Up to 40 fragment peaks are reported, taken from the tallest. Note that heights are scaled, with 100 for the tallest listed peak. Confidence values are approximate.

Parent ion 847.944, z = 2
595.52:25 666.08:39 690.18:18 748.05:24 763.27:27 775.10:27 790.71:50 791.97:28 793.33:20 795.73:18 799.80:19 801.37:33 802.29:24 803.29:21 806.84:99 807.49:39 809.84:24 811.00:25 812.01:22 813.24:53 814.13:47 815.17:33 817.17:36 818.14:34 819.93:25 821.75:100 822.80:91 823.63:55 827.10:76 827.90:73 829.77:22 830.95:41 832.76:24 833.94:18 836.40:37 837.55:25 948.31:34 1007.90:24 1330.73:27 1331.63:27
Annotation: {"y7": 801.37, "y8": 948.31, "y12": 1330.73, "y12 2+": 666.08, "b6": 690.18}
Top hit: (+57.02)-SGYPDIGFPLFPLSK
P(correct): 30%
Neutral mass: 1693.873 Da

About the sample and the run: The sample was digested using trypsin. Fragmentation was done with CID. Fragment masses are of low resolution, good to about 0.5 m/z.